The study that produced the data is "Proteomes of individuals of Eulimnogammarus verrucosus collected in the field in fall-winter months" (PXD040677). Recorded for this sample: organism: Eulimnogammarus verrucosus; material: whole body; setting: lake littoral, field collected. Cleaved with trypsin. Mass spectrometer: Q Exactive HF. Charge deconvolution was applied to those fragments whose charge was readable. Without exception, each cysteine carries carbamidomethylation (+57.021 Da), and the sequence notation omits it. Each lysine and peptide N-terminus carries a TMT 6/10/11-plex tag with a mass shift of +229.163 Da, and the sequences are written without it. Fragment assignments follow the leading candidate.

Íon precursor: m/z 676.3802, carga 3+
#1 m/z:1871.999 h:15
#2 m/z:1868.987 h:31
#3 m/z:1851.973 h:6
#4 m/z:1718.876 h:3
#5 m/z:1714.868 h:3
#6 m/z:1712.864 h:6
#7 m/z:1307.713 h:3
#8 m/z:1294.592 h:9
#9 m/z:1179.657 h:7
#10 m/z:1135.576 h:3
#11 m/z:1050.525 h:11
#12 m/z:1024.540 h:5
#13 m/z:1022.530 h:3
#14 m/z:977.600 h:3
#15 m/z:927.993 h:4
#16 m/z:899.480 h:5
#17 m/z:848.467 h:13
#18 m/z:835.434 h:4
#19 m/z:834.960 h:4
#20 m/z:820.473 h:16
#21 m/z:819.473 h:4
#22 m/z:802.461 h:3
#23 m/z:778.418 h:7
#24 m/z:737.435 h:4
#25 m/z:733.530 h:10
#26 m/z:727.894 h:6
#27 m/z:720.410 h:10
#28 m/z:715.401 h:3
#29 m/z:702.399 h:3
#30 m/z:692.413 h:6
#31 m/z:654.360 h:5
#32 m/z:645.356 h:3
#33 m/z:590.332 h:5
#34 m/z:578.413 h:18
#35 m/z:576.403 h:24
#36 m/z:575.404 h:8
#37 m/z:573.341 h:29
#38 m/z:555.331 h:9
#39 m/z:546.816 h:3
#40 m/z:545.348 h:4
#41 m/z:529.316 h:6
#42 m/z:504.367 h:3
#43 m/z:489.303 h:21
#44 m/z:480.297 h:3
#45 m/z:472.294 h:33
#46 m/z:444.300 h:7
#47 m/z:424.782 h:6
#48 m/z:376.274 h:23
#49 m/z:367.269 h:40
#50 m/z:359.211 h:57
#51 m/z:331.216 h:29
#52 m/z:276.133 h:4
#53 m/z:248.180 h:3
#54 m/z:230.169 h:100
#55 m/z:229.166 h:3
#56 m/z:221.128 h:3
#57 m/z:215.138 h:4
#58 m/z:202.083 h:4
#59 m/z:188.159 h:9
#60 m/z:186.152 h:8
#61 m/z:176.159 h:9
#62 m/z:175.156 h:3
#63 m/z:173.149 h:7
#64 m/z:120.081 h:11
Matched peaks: 376.274 y1 +K, 733.530 y2 +K, 367.269 y2²⁺, 424.782 y3²⁺ +D, 977.600 y4 +E, 489.303 y4²⁺, 546.816 y5²⁺ +D, 1179.657 y6 +S, 590.332 y6²⁺, 1307.713 y7 +Q, 654.360 y7²⁺, 727.894 y8²⁺ +F, 778.418 y9²⁺ +T, 834.960 y10²⁺ +L, 359.211 b1 +E, 472.294 b2 +L, 573.341 b3 +T, 720.410 b4 +F, 848.467 b5 +Q, 1050.525 b7 +SD, 1294.592 b9 +ED, 480.297 y4-H2O²⁺, 645.356 y7-H2O²⁺, 555.331 b3-H2O, 702.399 b4-H2O, 331.216 a1, 444.300 a2, 545.348 a3, 692.413 a4, 820.473 a5, 1022.530 a7, 215.138 internal LT, 276.133 internal FQ, 120.081 imm. F, 230.169 whole tag
Peptide call: ELTFQSDEDKK
Assignment confidence: 0.99
Other candidates: none in contention
Formula: C81[13C]12H150N17[15N]3O29
Precursor error: -0.2 ppm
Matched intensity: 71%
Bond coverage: 10 of 10
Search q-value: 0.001
Measured neutral mass: 2026.119 Da
Order not shown by the fragments: none